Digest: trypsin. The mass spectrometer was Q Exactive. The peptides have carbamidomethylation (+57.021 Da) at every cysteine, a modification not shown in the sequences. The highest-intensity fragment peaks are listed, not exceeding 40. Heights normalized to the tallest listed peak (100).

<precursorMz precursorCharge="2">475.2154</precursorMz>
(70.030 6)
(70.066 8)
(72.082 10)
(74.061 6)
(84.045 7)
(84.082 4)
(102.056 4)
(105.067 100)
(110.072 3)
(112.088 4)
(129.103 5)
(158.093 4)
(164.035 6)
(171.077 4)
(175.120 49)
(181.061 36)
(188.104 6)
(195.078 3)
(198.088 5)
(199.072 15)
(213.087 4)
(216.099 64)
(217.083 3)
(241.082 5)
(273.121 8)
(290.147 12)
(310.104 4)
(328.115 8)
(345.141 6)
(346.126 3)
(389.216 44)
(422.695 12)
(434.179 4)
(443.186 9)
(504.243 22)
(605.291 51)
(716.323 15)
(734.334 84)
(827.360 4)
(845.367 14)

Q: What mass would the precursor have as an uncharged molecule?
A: It is 948.416 Da, since (m/z − 1.00728) × 2 gives that value.

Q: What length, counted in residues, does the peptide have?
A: 8 residues in total.

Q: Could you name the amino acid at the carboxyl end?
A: Residue: arginine (R).

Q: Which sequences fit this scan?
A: SQETDVDR
Match probability: 99%

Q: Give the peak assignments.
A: 734.334 -> y6, 216.099 -> b2, 605.291 -> y5, 175.120 -> y1, 389.216 -> y3, 504.243 -> y4, 199.072 -> b2-NH3, 716.323 -> y6-H2O, 845.367 -> y7-NH3, 422.695 -> y7-H2O(2+), 290.147 -> y2, 72.082 -> Imm-V, 328.115 -> b3-NH3, 273.121 -> y2-NH3, 84.045 -> Imm-E-H2O, 188.104 -> a2, 74.061 -> Imm-T, 345.141 -> b3, 198.088 -> b2-H2O, 112.088 -> Imm-R-NH3, 102.056 -> Imm-E, 158.093 -> y1-NH3, 346.126 -> ETD internal, 217.083 -> TD internal

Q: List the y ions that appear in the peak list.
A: y1, y2, y3, y4, y5 and y6.